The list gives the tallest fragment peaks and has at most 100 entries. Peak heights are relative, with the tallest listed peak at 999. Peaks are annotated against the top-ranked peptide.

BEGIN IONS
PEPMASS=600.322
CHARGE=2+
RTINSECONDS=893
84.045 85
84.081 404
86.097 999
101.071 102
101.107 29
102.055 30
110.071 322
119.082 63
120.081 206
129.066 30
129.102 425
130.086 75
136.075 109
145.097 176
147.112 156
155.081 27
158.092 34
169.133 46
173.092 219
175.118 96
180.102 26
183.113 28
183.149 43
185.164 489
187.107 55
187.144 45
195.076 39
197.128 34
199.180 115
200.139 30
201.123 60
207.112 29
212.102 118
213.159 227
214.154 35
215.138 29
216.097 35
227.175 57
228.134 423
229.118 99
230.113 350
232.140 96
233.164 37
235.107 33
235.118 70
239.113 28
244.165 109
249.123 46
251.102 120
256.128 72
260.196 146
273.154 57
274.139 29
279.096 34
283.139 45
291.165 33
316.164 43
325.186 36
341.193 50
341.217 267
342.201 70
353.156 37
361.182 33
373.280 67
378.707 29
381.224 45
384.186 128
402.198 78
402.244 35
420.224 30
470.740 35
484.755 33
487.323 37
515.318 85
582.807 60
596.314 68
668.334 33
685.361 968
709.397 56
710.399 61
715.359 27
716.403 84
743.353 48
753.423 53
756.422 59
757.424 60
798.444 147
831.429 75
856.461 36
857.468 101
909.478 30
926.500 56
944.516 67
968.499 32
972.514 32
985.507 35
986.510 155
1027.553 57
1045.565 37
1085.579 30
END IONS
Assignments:
  175.12 y1 +R
  232.14 y2 +G
  361.18 y3 +E
  685.36 y6 +PNI
  798.44 y7 +I
  926.50 y8 +Q
  1027.55 y9 +T
  173.09 b2 +TA
  274.14 b3 +T
  402.20 b4 +Q
  968.50 b9
  158.09 y1-NH3
  668.33 y6-NH3
  909.48 y8-NH3
  155.08 b2-H2O
  256.13 b3-H2O
  384.19 b4-H2O
  145.10 a2
  325.19 internal IPN
  84.05 Imm-E-H2O
  86.10 Imm-L/I
  101.07 Imm-Q
  102.06 Imm-E
Proposed peptides:
1. TATQIPNIEGR: high, 99%
PTMs: none
Formula: C50H86N16O18
Monoisotopic mass: 1198.6306 Da
Matched intensity: 34%
Bonds covered: 7 of 10

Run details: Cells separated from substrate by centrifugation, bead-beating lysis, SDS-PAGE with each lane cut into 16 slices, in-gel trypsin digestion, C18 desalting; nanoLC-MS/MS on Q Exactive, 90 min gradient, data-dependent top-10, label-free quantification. Sample conditions: organism: SEM1b microbial consortium (Ruminiclostridium thermocellum, Coprothermobacter proteolyticus, Methanothermobacter thermautotrophicus and others); material: cells from culture; medium: spruce cellulose medium; time: 18 h. Digest: trypsin. Fragmentation: HCD; instrument: Q Exactive.